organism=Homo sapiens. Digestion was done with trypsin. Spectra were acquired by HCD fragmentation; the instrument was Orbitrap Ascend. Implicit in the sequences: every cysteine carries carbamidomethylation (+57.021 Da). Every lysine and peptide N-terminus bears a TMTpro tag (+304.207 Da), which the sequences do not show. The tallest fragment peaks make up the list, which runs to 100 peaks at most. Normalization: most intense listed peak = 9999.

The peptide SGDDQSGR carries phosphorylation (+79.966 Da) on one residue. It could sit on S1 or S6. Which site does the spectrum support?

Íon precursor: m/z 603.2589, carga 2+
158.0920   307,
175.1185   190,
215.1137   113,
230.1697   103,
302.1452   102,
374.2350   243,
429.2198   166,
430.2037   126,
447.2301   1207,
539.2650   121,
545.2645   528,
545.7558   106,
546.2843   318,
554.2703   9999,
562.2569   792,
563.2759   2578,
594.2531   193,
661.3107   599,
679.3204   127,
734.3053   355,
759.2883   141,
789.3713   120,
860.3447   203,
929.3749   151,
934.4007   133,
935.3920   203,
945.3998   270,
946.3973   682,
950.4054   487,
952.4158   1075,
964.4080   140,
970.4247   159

A fit to y4 at 447.2301, y5 at 562.2569 and y7 at 734.3053 is obtained with S1 and not with S6. S1 bears the modification, and the peptide is S[Phospho]GDDQSGR.

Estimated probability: 99%
Peaks accounted for: 175.1185: y1; 447.2301: y4; 562.2569: y5; 734.3053: y7; 759.2883: b4; 158.0920: y1-NH3; 215.1137: y2-NH3; 302.1452: y3-NH3; 429.2198: y4-H2O; 430.2037: y4-NH3; 546.2843: b3-H3PO4; 661.3107: b4-H3PO4; 789.3713: b5-H3PO4; 554.2703: parent-H3PO4++; 594.2531: parent-H2O++